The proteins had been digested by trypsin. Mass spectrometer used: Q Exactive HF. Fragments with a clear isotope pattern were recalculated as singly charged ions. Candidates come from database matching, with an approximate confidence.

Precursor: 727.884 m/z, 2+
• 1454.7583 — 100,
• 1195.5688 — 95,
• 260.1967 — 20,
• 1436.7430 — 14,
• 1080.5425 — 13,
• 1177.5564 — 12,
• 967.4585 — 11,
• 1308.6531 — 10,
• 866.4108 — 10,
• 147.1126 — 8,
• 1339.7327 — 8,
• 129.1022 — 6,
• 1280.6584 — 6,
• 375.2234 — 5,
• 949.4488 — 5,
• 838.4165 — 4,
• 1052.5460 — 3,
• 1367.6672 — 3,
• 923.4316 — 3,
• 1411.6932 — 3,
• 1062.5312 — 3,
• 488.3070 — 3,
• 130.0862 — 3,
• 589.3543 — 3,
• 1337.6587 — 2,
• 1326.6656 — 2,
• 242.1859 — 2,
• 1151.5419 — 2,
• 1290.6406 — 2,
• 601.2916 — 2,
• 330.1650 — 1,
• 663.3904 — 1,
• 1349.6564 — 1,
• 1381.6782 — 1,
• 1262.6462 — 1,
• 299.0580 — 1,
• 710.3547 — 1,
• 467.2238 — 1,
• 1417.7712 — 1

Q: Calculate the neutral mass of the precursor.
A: (m/z − 1.00728) × 2 = 1453.753 Da.

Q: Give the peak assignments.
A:
| m/z | ion |
|---|---|
| 1454.7583 | parent+ |
| 1195.5688 | b10+ |
| 260.1967 | y2+ |
| 1080.5425 | b9+ |
| 1177.5564 | b10-H2O+ |
| 967.4585 | b8+ |
| 1308.6531 | b11+ |
| 866.4108 | b7+ |
| 147.1126 | y1+ |
| 1339.7327 | y11+ |
| 129.1022 | y1-H2O+ |
| 1280.6584 | a11+ |
| 375.2234 | y3+ |
| 949.4488 | b8-H2O+ |
| 838.4165 | a7+ |
| 1052.5460 | a9+ |
| 1062.5312 | b9-H2O+ |
| 488.3070 | y4+ |
| 130.0862 | y1-NH3+ |
| 589.3543 | y5+ |
| 242.1859 | y2-H2O+ |
| 1290.6406 | b11-H2O+ |
| 601.2916 | b5+ |
| 330.1650 | int. TLD |
| 467.2238 | int. HTLD |

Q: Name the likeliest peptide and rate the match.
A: DSLREQHTLDIK, 99%

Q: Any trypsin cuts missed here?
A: The peptide has 1, after R4.

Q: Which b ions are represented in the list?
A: b5, b7, b8, b9, b10 and b11.

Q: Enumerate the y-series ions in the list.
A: y1, y2, y3, y4, y5 and y11.

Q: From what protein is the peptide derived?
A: CARDB domain-containing protein (NVIE_028570, A0A060HUM0), residues 497 to 508.